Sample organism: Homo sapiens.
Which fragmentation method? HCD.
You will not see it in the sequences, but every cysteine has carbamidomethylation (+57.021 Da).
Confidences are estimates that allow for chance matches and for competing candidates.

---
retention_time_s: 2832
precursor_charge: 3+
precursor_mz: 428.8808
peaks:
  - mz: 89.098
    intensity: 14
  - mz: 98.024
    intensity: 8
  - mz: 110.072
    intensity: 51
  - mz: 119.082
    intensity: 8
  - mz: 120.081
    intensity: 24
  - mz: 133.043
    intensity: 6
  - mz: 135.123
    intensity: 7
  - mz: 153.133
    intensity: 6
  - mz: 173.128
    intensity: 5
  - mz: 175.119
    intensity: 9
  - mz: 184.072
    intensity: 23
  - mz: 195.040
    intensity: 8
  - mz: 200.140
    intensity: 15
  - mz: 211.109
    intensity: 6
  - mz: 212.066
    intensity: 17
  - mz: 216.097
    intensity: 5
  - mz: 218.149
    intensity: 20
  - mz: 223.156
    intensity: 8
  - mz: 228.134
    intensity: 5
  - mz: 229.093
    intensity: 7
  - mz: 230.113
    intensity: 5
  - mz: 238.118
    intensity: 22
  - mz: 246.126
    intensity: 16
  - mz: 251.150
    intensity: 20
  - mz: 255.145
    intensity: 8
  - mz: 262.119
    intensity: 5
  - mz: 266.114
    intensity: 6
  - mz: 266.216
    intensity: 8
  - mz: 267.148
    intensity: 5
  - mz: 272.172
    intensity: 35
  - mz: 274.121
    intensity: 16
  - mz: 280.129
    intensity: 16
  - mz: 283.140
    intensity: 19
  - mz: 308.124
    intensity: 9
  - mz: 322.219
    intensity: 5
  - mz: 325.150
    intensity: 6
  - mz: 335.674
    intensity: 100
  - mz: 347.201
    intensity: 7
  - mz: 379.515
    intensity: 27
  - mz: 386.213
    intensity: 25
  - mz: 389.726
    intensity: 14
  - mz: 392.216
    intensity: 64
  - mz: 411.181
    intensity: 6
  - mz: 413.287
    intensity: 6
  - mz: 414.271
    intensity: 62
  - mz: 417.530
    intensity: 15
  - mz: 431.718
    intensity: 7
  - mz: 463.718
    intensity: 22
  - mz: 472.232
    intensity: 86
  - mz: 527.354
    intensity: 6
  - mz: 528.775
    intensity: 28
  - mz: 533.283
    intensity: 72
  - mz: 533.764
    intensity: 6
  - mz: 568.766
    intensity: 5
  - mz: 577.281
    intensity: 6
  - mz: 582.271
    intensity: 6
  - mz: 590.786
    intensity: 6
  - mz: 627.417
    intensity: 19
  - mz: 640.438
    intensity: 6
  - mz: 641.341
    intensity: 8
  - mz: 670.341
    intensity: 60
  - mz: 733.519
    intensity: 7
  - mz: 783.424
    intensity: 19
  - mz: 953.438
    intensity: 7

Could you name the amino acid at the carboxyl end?
Arginine (R).

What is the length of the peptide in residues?
Number of residues: 10.

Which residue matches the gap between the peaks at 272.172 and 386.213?
Spacing 114.041 -> asparagine (N), residue mass 114.043.

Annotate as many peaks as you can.
y1 at 175.119, y2 at 272.172, y3 at 386.213, y4 at 533.283, y4++ at 267.148, y5 at 670.341, y5++ at 335.674, y6 at 783.424, y6++ at 392.216, y7++ at 472.232, y8++ at 528.775, b2 at 229.093, y2-NH3 at 255.145, y7-NH3++ at 463.718, y9-NH3++ at 577.281, b2-NH3 at 212.066, b3-NH3 at 325.150, NL-CO internal at 200.140, LH-CO internal at 223.156, NL internal at 228.134, LC-CO internal at 246.126, LH internal at 251.150, FN internal at 262.119, LC internal at 274.121, CLH internal at 411.181, imm. H at 110.072, imm. F at 120.081, imm. C(cam) at 133.043

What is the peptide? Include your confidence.
* NNLCLHFNPR - 0.99

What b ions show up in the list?
b2.